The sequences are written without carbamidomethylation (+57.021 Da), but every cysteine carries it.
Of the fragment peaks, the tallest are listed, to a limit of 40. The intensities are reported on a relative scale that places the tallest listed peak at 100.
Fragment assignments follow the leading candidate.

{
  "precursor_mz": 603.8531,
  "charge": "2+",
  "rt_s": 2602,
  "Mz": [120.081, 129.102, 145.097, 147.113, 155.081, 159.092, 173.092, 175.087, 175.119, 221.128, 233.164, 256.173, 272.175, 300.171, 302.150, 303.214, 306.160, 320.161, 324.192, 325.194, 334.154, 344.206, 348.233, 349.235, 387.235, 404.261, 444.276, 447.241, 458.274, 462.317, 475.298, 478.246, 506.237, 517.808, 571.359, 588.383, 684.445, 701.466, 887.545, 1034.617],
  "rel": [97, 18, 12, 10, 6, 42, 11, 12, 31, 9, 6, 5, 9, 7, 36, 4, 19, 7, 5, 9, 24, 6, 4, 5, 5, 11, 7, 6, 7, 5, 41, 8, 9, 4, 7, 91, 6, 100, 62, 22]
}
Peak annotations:
175.12: y1 +R
303.21: y2 +K
404.26: y3 +T
475.30: y4 +A
588.38: y5 +L
701.47: y6 +L
887.55: y7 +W
444.28: y7^2
1034.62: y8 +F
517.81: y8^2
173.09: b2 +AT
320.16: b3 +F
506.24: b4 +W
387.24: y3-NH3
458.27: y4-NH3
571.36: y5-NH3
684.45: y6-NH3
155.08: b2-H2O
302.15: b3-H2O
145.10: a2
478.25: a4
272.18: int. WL-CO
300.17: int. WL
306.16: int. FW-CO
334.15: int. FW
447.24: int. FWL
120.08: immonium F
159.09: immonium W
Candidates, best first:
- ATFWLLATKR (0.99)
Theoretical neutral mass: 1205.6921 Da; Explained intensity: 88%; Backbone bonds with an ion: 8 of 9; Order not fixed by the main ion series: A1-T2

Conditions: Recorded for this sample: run type: standard. The fragments were produced by HCD. Origin: chemical peptide synthesis.